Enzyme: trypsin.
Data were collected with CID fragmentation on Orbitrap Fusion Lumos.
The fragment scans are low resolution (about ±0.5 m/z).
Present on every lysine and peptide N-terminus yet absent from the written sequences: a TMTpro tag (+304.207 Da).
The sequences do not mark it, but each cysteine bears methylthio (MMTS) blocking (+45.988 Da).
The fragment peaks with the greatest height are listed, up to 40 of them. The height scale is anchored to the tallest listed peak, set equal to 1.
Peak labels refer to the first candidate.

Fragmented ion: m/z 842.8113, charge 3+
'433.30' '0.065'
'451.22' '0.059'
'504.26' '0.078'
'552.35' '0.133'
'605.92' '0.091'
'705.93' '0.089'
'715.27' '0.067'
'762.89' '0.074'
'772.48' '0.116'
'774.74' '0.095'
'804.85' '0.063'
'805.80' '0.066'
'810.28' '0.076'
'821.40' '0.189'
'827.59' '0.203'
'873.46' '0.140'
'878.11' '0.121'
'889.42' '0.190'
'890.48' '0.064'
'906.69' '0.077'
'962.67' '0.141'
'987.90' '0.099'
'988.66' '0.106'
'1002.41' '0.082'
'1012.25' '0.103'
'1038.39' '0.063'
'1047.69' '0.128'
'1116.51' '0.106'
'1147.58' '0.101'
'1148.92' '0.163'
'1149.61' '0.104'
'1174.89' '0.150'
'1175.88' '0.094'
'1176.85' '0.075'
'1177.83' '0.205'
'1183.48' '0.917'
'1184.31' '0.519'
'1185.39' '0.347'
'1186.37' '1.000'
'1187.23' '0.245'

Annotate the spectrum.
y1 +K	451.22
y2 +T	552.35
y3 +Y	715.27
y4 +G	772.48
y5 +T	873.46
y6 +E	1002.41
y7 +N	1116.51
y8++ +K	774.74
y11++ +NNF	962.67
y12++ +V	1012.25
y13++ +A	1047.69
b2 +QA	504.26
b7++	705.93
b8++ +N	762.89
b9++ +E	827.59
b10++ +T	878.11
b11++ +G	906.69
b12++ +Y	987.90

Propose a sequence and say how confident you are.
QAVNNFKNETGYTK
Match confidence: confident, 99%
Other contenders: none